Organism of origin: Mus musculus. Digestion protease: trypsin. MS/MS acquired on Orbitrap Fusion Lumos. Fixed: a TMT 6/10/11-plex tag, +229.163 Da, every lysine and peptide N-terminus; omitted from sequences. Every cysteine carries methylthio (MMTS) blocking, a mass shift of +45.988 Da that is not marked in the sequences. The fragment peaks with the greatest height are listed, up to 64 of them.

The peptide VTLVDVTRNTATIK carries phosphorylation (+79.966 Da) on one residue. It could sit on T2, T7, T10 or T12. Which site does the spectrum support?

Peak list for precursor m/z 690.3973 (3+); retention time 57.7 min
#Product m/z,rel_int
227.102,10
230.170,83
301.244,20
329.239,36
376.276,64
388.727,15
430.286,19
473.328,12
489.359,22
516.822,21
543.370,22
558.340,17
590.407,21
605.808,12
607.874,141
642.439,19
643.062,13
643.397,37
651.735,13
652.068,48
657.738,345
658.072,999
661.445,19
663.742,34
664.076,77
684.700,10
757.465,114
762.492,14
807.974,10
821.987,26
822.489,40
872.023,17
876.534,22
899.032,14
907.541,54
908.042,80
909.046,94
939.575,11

Assigned site T7: VTLVDVT[+79.9663]RNTATIK. Modification at T7 explains y7++ at 516.822, y5 at 762.492 and y6 at 876.534; modification at T10 does not. Putting the modification on T7 matches b2 at 430.286, b3 at 543.370 and b5 at 757.465; putting it on T2 does not. Evidence: y7++ at 516.822, y3 at 590.407 and y6 at 876.534. Fits T7. Does not fit T12.

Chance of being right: 99%
Identified fragments:
230.170,cleaved tag
301.244,a1
329.239,b1
376.276,y1
430.286,b2
489.359,y2
516.822,y7++
543.370,b3
558.340,y8-H3PO4++
590.407,y3
607.874,y9-H3PO4++
642.439,b4
657.738,precursor-H3PO4+++
661.445,y4
757.465,b5
762.492,y5
821.987,y13-H3PO4++
822.489,y13-H3PO4++ isotope
876.534,y6
939.575,b7-H3PO4